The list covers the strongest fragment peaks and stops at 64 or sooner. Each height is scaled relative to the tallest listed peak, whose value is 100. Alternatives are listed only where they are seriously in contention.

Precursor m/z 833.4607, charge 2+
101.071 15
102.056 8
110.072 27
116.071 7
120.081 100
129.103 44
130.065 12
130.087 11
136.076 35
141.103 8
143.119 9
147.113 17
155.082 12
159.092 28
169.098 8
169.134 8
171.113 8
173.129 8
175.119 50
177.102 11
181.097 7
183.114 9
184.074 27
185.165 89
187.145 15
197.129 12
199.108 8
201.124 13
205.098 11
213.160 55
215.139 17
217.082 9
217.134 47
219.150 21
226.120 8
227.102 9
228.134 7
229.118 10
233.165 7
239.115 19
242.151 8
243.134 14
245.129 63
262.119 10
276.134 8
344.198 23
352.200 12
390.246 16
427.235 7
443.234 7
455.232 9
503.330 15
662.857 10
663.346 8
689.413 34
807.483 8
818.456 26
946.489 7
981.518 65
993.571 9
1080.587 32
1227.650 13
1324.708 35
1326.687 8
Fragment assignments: 175.119 is y1 | 390.246 is y3 | 503.330 is y4 | 689.413 is y5 | 818.456 is y6 | 981.518 is y7 | 1080.587 is y8 | 1227.650 is y9 | 1324.708 is y10 | 662.857 is y10++ | 213.160 is b2 | 185.165 is a2 | 173.129 is internal IS-CO | 183.114 is internal IS-H2O | 199.108 is internal EP-CO | 201.124 is internal IS | 215.139 is internal LE-CO | 217.134 is internal PF-CO | 227.102 is internal EP | 243.134 is internal LE | 245.129 is internal PF | 344.198 is internal PFV | 102.056 is E immonium | 120.081 is F immonium | 136.076 is Y immonium | 159.092 is W immonium
Matches:
#1 VLEPFVYEWISKR (prob. 0.90)
Chemical formula: C81H120N18O20
Calculated mass: 1664.8926 Da
Mass error: +8.5 ppm
Protein match: D-lactate dehydrogenase (cytochrome) (NCU06441, Q7RYX6)
Observed mass: 1664.907 Da
Order taken from the database: V1-L2, S11-K12

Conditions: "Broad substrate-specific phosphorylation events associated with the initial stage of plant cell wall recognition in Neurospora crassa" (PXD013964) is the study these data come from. Source species: Neurospora crassa. Conditions of this sample: strain: FGSC 2489; genotype: wild type; medium: Vogel's salts, pre-grown on 2% sucrose; treatment: D-galacturonic acid + L-rhamnose; dose: 1 mM each; time: 2 minute. Peptides were produced with trypsin as the protease. The mass spectrometer used for acquisition was Q Exactive.